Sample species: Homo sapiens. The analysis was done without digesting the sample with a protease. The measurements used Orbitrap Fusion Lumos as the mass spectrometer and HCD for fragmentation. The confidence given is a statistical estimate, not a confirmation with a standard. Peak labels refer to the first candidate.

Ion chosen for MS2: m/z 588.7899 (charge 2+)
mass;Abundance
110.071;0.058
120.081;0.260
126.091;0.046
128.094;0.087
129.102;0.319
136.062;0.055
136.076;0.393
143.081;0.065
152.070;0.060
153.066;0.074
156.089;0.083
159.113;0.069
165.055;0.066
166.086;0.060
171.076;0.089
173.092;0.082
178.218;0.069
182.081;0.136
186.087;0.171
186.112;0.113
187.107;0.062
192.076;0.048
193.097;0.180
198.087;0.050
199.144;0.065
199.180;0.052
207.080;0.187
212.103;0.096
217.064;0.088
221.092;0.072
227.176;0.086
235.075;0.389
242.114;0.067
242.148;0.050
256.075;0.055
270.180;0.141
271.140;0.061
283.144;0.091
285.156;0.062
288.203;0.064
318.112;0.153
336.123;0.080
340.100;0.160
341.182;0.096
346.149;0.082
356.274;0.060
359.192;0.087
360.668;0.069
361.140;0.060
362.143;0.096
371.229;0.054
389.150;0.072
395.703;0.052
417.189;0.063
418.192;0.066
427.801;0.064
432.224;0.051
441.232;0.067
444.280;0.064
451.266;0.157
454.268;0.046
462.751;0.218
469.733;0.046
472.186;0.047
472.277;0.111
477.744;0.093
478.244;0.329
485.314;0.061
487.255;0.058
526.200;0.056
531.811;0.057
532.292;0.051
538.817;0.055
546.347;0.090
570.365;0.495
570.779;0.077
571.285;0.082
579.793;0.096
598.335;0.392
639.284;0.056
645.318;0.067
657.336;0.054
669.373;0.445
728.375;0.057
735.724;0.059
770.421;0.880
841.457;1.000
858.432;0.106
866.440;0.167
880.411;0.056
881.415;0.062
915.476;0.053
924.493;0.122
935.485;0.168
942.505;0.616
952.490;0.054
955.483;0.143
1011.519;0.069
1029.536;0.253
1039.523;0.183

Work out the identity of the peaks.
F immonium (120.081), Y immonium (136.076), b2-CH4SO (171.076), int TA (173.092), a2 (207.080), b2-H2O (217.064), b2 (235.075), y2 (288.203), b3-H2O (318.112), b3 (336.123), b4-H2O (389.150), y3 (451.266), y8-H2O^2+ (462.751), y4 (598.335), y5 (669.373), y6 (770.421), y7 (841.457), y8-H2O (924.493), y8 (942.505), y9-H2O (1011.519), y9 (1029.536)

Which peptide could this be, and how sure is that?
1) M(ox)STATAFYRL: 0.99

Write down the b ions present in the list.
b2 and b3.

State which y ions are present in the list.
y2, y3, y4, y5, y6, y7, y8 and y9.